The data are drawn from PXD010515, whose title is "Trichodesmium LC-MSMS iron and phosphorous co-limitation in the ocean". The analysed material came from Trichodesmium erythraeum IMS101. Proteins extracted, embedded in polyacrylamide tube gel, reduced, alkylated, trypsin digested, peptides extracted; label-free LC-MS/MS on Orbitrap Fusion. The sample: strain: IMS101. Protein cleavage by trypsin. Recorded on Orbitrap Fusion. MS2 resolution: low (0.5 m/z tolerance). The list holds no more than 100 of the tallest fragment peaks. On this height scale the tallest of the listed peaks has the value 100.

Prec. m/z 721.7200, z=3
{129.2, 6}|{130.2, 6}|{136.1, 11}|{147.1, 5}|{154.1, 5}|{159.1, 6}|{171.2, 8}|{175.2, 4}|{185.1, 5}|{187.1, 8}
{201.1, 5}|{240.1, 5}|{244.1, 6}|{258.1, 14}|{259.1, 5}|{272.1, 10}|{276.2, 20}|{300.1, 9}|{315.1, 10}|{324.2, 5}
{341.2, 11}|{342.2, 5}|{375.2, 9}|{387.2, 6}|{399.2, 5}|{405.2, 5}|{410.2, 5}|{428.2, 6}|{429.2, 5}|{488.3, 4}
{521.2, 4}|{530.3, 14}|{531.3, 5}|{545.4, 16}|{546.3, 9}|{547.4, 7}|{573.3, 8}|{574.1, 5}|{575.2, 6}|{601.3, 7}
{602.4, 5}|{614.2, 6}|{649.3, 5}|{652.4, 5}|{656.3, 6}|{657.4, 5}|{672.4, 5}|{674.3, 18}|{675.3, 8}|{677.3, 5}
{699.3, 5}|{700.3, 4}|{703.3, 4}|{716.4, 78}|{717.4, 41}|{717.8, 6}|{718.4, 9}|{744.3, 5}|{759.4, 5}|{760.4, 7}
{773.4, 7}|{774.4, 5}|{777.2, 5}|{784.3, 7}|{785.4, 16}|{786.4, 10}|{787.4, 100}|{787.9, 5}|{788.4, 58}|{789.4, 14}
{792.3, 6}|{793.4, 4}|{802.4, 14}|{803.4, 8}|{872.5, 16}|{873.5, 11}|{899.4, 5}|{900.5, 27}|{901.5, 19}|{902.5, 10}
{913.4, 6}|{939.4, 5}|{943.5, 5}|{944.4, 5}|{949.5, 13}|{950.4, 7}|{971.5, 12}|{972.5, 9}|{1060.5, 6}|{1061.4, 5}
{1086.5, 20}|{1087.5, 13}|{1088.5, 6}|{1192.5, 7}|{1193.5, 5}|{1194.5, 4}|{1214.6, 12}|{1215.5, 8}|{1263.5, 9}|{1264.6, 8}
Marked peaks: y1 147.1; y2 276.2; y3 375.2; y4 488.3; y5 545.4; y6 674.3; y7 802.4; y8 949.5; y10 1192.5; y11 1263.5; b4 530.3; b5 601.3; b6 716.4; b7 787.4; b8 900.5; b9 971.5; b10 1086.5; b11 1214.6; y2-H2O 258.1; y6-H2O 656.3; y7-NH3 785.4; b3-H2O 399.2; b6-NH3 699.3; a8 872.5; b4+i 531.3; y6+i 675.3; b6+i 717.4; y7-NH3+i 786.4; y7+i 803.4; b8+i 901.5; y8+i 950.4; b9+i 972.5; b10+i 1087.5; y10+i 1193.5; b11+i 1215.5; y11+i 1264.6
Candidates, best first:
* RFILADAIADQFQEGLVEK - confident, 99%
Mods: none
Formula: C98H155N25O30
Calculated mass: 2162.1372 Da
Precursor error: +0.5 ppm
Backbone bonds with an ion: 15 of 18
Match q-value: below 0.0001
Measured neutral mass: 2162.138 Da
Stretches of unproven order: R1-L4